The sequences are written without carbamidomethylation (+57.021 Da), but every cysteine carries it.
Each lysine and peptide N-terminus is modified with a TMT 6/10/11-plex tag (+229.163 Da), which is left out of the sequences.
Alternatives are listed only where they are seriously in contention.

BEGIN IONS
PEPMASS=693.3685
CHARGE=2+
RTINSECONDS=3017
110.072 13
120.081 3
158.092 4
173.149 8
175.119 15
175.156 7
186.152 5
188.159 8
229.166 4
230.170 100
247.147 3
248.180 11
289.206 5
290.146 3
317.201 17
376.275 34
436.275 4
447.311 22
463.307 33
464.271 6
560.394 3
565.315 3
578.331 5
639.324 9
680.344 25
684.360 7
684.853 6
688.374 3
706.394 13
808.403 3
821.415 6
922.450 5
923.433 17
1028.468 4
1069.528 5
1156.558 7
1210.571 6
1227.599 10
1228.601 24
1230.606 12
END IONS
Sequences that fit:
  SFTDQDSK 99%
Elemental formula: C54[13C]8H98N12[15N]2O21 | Calculated mass: 1384.7240 Da | Precursor error: -1.1 ppm | Explained intensity: 63% | Cleavages seen: 7 of 7 | Neutral mass: 1384.722 Da | Termini: one end was not made by the enzyme
Matched peaks: whole tag (230.170), y1 (376.275), y2 (463.307), b4 (680.344), b1 (317.201), b6 (923.433), y4 (706.394), prec-H2O 2+ (684.360), b2 (464.271), prec-NH3 2+ (684.853), y5 (821.415), a1 (289.206), y6 (922.450), y3 (578.331), y7 (1069.528), a2 (436.275), imm F (120.081), b3 (565.315), y4-H2O (688.374), b5 (808.403)

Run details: This one is from Bos taurus. The study asks how the plasma proteome of dairy cows changes during the transition from late pregnancy to early lactation, and whether it differs between over-conditioned (high body condition score) and normal cows. Plasma from 5 cows per group at days -49, +7 and +21 relative to calving was measured by TMT 10plex quantitative proteomics, with a pooled internal standard in each plex. Proteolysis: trypsin. Mass spectrometer: Q Exactive Plus.